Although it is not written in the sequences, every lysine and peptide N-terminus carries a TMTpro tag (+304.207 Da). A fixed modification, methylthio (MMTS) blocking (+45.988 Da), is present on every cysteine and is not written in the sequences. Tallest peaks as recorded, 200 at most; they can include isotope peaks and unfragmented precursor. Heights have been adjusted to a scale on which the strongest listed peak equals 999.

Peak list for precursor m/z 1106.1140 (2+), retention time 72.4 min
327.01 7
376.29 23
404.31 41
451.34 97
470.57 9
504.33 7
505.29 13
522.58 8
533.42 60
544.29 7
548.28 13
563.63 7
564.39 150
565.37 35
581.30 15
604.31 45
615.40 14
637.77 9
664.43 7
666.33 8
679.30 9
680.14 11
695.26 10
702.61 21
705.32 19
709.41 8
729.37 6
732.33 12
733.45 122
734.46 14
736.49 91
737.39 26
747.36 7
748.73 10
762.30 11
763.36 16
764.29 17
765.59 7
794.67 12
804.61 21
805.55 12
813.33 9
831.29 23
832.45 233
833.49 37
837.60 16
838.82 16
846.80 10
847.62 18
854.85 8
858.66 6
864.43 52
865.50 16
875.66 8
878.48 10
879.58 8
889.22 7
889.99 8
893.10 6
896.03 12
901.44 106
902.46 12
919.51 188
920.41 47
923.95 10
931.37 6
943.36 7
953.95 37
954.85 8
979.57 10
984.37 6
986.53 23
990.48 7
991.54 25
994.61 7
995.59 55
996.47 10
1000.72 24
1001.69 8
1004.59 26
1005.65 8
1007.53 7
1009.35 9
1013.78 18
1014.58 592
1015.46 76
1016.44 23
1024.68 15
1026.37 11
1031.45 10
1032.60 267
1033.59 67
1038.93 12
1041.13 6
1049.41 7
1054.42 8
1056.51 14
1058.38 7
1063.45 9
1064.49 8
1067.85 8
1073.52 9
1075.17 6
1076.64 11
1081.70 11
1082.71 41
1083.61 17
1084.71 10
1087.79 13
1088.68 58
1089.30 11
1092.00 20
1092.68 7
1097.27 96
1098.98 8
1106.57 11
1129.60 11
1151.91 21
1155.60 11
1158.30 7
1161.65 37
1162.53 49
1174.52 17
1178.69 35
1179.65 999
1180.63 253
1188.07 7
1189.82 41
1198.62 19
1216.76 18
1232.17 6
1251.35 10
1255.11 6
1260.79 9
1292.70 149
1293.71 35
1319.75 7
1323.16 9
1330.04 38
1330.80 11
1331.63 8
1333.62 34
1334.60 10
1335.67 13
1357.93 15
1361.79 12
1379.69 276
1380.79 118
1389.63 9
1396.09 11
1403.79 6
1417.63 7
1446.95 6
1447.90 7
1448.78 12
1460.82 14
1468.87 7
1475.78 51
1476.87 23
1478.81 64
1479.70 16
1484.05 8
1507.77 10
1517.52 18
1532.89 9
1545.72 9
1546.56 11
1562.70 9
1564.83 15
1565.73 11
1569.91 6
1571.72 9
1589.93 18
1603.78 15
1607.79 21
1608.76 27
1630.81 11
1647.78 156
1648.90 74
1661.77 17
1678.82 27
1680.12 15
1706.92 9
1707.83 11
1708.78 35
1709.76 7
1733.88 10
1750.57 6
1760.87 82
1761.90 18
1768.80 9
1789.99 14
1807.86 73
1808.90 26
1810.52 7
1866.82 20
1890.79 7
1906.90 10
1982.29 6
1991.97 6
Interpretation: VEAEVSLPSMQGDLK [near certain]
Theoretical neutral mass: 2210.2114 Da
Error: +0.9 ppm
Cleavages seen: 13 of 14
Organism: Homo sapiens
Marked peaks:
376.29,a(1)
404.31,b(1)
451.34,y(1)
533.42,b(2)
564.39,y(2)
565.37,y(2) iso1
604.31,b(3)
733.45,b(4)
734.46,b(4) iso1
736.49,y(4)
737.39,y(4) iso1
832.45,b(5)
833.49,b(5) iso1
864.43,y(5)
865.50,y(5) iso1
901.44,b(6)-18
902.46,b(6)-18 iso1
919.51,b(6)
920.41,b(6) iso1
995.59,y(6)
996.47,y(6) iso1
1004.59,a(7)
1014.58,b(7)-18
1015.46,b(7)-18 iso1
1032.60,b(7)
1033.59,b(7) iso1
1082.71,y(7)
1083.61,y(7) iso1
1097.27,parent-18^2
1161.65,y(8)-18
1162.53,y(8)-17
1179.65,y(8)
1180.63,y(8) iso1
1292.70,y(9)
1293.71,y(9) iso1
1379.69,y(10)
1380.79,y(10) iso1
1475.78,b(11)
1476.87,b(11) iso1
1478.81,y(11)
1479.70,y(11) iso1
1607.79,y(12)
1647.78,b(13)
1648.90,b(13) iso1
1678.82,y(13)
1760.87,b(14)
1761.90,b(14) iso1
1807.86,y(14)
1808.90,y(14) iso1

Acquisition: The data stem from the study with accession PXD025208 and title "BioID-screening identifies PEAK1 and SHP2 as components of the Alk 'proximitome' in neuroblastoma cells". Taxonomy: Homo sapiens. Streptavidin pull-down of biotinylated proteins, on-bead LysC/trypsin digestion, TMTpro 16-plex labelling, high-pH reversed-phase fractionation into 5 fractions; nanoLC C18 on Orbitrap Fusion Lumos, SPS-MS3 reporter quantitation. Experimental condition: strain: neuroblastoma cell line expressing inducible ALK-BirA*; material: cells; extract: streptavidin pull-down of biotinylated proteins. Digestion: trypsin. The instrument was Orbitrap Fusion Lumos, and the fragmentation method was CID. MS2 resolution: low (0.5 m/z tolerance).